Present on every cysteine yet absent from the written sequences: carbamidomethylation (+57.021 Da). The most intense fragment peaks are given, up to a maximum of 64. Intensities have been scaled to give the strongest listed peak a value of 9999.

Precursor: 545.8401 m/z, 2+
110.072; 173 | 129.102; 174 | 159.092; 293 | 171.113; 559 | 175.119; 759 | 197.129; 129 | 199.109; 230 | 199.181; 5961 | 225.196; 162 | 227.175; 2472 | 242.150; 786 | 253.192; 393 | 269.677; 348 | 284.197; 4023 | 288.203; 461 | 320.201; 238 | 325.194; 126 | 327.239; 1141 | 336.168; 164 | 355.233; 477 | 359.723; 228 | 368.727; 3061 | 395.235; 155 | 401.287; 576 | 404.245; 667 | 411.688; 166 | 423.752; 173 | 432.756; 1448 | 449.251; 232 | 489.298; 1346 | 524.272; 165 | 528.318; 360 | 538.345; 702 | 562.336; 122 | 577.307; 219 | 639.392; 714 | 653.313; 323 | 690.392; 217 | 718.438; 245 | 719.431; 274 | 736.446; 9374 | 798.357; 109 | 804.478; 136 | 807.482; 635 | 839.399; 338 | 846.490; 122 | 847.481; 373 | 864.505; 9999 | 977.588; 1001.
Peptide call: LLGAPTHILR - confident, 99%
PTMs: none
Monoisotopic mass: 1089.6659 Da
Share of listed intensity explained: 93%
Protein's organism: Homo sapiens
Measured neutral mass: 1089.666 Da
Stretches of unproven order: none
Peak identities: 175.119 is y1; 288.203 is y2; 401.287 is y3; 538.345 is y4; 639.392 is y5; 320.201 is y5^2; 736.446 is y6; 368.727 is y6^2; 807.482 is y7; 404.245 is y7^2; 864.505 is y8; 432.756 is y8^2; 977.588 is y9; 489.298 is y9^2; 227.175 is b2; 284.197 is b3; 355.233 is b4; 690.392 is b7; 718.438 is y6-18; 359.723 is y6-18^2; 846.490 is y8-18; 847.481 is y8-17; 423.752 is y8-18^2; 199.181 is a2; 327.239 is a4; 171.113 is int LG; 199.109 is int PT; 242.150 is int LGA; 336.168 is int PTH; 449.251 is int PTHI; 562.336 is int PTHIL; 110.072 is H immonium

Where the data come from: The biological material was derived from Homo sapiens. The sample was digested using trypsin. Dissociation method: HCD.